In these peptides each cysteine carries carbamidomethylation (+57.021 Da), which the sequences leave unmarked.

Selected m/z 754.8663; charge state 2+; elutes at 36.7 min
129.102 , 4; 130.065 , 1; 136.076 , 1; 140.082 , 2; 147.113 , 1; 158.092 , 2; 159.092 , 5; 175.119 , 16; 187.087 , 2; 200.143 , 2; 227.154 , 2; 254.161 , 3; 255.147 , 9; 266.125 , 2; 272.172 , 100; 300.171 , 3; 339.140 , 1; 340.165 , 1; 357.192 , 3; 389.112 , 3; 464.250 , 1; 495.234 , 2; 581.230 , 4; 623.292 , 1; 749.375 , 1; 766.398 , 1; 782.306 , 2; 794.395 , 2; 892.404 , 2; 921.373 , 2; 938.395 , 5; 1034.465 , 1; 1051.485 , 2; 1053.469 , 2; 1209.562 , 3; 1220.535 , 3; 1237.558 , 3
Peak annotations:
- y2, 272.172
- y1, 175.119
- y2-NH3, 255.147
- imm W, 159.092
- b11, 1237.558
- y2-H2O, 254.161
- b2, 300.171
- b3, 357.192
- y11, 1209.562
- b11-NH3, 1220.535
- y9, 1053.469
- b7, 794.395
- y1-NH3, 158.092
- int. HQ, 266.125
- a7, 766.398
- b9-NH3, 1034.465
- int. SNH, 339.140
Rank 1: WIGVSNHQEADPR [99%]
Modifications: none | Explained intensity: 79% | Bond coverage: 6 of 12 | Protein's organism: Treponema denticola | Observed mass: 1507.718 Da

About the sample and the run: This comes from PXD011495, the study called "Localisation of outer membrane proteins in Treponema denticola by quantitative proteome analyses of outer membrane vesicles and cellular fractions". In terms of species, the sample is from Treponema denticola ATCC 35405. The sample: strain: ATCC 35405. Enzyme: trypsin. Spectrometer: Q Exactive.